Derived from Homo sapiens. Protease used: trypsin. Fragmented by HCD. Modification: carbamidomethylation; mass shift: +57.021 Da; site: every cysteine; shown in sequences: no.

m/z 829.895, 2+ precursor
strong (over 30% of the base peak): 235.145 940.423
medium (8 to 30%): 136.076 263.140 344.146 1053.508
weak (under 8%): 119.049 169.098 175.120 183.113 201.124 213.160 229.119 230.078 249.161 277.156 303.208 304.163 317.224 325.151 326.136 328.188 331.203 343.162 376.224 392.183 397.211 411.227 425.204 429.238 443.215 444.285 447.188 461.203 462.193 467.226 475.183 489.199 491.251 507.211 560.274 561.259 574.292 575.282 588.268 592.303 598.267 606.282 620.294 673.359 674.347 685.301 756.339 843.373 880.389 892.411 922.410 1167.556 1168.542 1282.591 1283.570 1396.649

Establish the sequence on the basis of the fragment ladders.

The uncharged mass of the precursor at m/z 829.895 (2+) is 1657.775 Da.

In the y series, reading runs from the C-terminus and begins at water plus a proton (19.018):
y1 175.120: +156.102 = R
y2 304.163: +129.043 = E
y3 467.226: +163.063 = Y
y4 598.267: +131.041 = M
y5 685.301: +87.034 = S
y6 756.339: +71.038 = A
y7 843.373: +87.034 = S
y8 940.423: +97.050 = P
y9 1053.508: +113.085 = L/I
y10 1168.542: +115.034 = tentatively D
y11 1283.570: +115.028 = D
y12 1396.649: +113.079 = L/I
From the final y ion to the whole peptide (MH+): 262.13 = a mass that would fit V + Y

Reading from the N-terminal end, the b series starts at a proton (1.007):
b2 263.140: +262.133 = a mass that would fit V + Y
b3 376.224: +113.084 = L/I
b4 491.251: +115.027 = D
b5 606.282: +115.031 = tentatively D

Putting the steps together: (262.133 Da)LD(115.031 Da)LPSASMYER. This is not a full sequence. L = Leu or Ile.

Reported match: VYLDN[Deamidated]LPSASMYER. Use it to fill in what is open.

262.133 = VY (calculated 262.132)
115.031 = N[Deamidated] (calculated 115.027)
The peptide's calculated mass is 1657.766 Da.

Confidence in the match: 99%
Explained peaks:
ion	m/z
y1 +R	175.12
y2 +E	304.16
y3 +Y	467.23
y4 +M	598.27
y5 +S	685.30
y6 +A	756.34
y7 +S	843.37
y8 +P	940.42
y9 +L	1053.51
y10 +N[Deamidated]	1168.54
y11 +D	1283.57
y12 +L	1396.65
b2 +VY	263.14
b3 +L	376.22
b4 +D	491.25
b5 +N[Deamidated]	606.28
y8-H2O	922.41
b5-H2O	588.27
a2	235.15
internal LD-CO	201.12
internal LD	229.12
internal YL-CO	249.16
internal YL	277.16
internal PSAS	343.16
internal LDN[Deamidated]	344.15
internal YLD	392.18
internal YLDN[Deamidated]	507.21
Imm-Y	136.08